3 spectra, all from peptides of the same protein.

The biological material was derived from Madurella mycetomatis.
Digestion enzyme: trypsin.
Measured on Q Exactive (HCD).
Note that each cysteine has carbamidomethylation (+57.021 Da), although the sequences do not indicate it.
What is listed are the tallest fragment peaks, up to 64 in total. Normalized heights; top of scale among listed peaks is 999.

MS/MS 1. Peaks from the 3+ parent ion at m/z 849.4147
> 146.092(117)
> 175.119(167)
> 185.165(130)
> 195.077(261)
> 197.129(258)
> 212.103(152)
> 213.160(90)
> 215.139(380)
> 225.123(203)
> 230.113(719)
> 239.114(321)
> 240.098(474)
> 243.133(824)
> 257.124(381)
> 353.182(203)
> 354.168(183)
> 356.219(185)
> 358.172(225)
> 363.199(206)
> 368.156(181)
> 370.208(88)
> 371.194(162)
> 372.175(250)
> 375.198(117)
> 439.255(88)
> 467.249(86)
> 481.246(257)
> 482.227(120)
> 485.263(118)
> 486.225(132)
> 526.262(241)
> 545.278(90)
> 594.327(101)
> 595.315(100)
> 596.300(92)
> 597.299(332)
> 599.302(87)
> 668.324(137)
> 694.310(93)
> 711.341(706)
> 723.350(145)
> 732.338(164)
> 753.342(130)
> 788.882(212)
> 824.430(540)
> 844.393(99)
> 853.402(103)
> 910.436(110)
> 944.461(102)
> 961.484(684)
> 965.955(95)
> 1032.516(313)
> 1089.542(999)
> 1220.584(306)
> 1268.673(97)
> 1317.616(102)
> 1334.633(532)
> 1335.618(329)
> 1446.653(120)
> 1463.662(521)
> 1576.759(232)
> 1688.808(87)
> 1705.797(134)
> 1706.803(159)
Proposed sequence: TQQQLELEIENMGAHLNAYTSR
Probability correct: 99%
Peak identities: 1089.54 [y10] | 243.13 [int. LE] | 230.11 [b2] | 711.34 [y6] | 961.48 [y8] | 824.43 [y7] | 1334.63 [y12] | 1463.66 [y13] | 257.12 [int. QQ] | 215.14 [int. LE-CO] | 597.30 [y5] | 1032.52 [y9] | 1220.58 [y11] | 481.25 [y8^2] | 372.18 [int. ELE] | 526.26 [y4] | 1576.76 [y14] | 358.17 [b3] | 788.88 [y14^2] | 363.20 [y3] | 225.12 [int. LE-H2O] | 353.18 [int. QLE-H2O] | 356.22 [int. LEL] | 354.17 [int. ELE-H2O] | 175.12 [y1] | 732.34 [y13^2] | 371.19 [int. QLE] | 1706.80 [y15+i] | 212.10 [b2-H2O] | 1705.80 [y15] | 1446.65 [y13-NH3] | 485.26 [int. LELE] | 853.40 [y15^2] | 944.46 [y8-NH3] | 844.39 [y15-H2O^2] | 965.96 [y17-NH3^2] | 694.31 [y6-NH3] | 545.28 [y10^2] | 370.21 [int. QQL]

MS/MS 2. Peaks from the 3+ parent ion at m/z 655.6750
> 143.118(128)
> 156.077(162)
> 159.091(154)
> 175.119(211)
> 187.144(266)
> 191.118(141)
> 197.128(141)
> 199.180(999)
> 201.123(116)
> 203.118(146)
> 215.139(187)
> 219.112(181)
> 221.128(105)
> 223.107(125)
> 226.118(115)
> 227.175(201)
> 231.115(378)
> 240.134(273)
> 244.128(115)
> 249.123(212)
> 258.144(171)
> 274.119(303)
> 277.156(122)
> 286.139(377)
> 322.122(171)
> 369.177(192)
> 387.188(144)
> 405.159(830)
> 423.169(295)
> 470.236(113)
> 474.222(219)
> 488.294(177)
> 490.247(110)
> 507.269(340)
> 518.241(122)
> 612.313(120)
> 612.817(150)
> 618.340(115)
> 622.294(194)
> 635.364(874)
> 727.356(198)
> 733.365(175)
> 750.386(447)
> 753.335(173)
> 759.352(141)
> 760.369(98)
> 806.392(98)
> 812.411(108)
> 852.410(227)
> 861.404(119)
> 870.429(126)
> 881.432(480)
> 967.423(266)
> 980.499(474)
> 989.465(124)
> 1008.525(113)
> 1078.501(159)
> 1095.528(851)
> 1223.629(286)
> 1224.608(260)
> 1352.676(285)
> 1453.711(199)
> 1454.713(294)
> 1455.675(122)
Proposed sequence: IIDGITEKDVMDFANRK
Probability correct: 99%
Peak identities: 199.18 [a2] | 635.36 [y5] | 1095.53 [y9] | 881.43 [y7] | 980.50 [y8] | 750.39 [y6] | 231.12 [int. VM] | 286.14 [int. IDG] | 1454.71 [y12+i] | 1223.63 [y10] | 1352.68 [y11] | 240.13 [int. EK-H2O] | 187.14 [int. IT-CO] | 474.22 [int. TEKD] | 227.18 [b2] | 1453.71 [y12] | 727.36 [y12^2] | 215.14 [int. IT] | 219.11 [int. FA] | 488.29 [y4] | 733.37 [y6-NH3] | 258.14 [int. EK] | 1078.50 [y9-NH3] | 612.82 [y10^2+i] | 387.19 [int. DGIT] | 197.13 [int. IT-H2O] | 191.12 [int. FA-CO] | 612.31 [y10^2] | 861.40 [y15-NH3^2] | 244.13 [int. KD] | 618.34 [y5-NH3] | 812.41 [y14^2]

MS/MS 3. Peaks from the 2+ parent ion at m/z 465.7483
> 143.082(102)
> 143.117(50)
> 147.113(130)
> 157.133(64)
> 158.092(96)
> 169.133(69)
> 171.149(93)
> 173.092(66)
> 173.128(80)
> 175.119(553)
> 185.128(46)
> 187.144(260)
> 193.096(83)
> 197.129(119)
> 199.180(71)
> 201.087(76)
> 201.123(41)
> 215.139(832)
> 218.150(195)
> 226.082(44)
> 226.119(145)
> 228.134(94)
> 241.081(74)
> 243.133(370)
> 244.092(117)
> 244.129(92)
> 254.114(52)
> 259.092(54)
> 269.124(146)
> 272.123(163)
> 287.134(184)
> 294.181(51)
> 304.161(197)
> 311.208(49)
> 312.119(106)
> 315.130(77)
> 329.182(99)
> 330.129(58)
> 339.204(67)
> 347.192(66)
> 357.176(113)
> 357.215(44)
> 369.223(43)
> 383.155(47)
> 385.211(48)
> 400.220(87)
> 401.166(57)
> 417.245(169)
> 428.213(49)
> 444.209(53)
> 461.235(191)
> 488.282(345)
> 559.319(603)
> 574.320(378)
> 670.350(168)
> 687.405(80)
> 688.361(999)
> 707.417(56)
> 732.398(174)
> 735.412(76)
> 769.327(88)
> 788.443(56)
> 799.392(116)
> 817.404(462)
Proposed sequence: LEEAAIER
Probability correct: 99%
Peak identities: 688.36 [y6] | 215.14 [a2] | 559.32 [y5] | 175.12 [y1] | 817.40 [y7] | 243.13 [b2] | 488.28 [y4] | 304.16 [y2] | 287.13 [y2-NH3] | 417.25 [y3] | 670.35 [y6-H2O] | 272.12 [int. EAA] | 799.39 [y7-H2O] | 312.12 [int. EEA-H2O] | 143.08 [int. AA] | 158.09 [y1-NH3] | 400.22 [y3-NH3] | 201.09 [int. EA] | 241.08 [int. EE-H2O] | 173.09 [int. EA-CO] | 157.13 [int. AI-CO] | 330.13 [int. EEA] | 401.17 [int. EEAA] | 259.09 [int. EE] | 254.11 [int. EAA-H2O] | 385.21 [int. EAAI] | 185.13 [int. AI]

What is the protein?
mitochondrial processing peptidase (MMYC01_208510, A0A175VUV3).

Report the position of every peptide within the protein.
TQQQLELEIENMGAHLNAYTSR (98-119), LEEAAIER (149-156), IIDGITEKDVMDFANRK (428-444).

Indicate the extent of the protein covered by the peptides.
Together they cover 47 out of 475 residues (10%).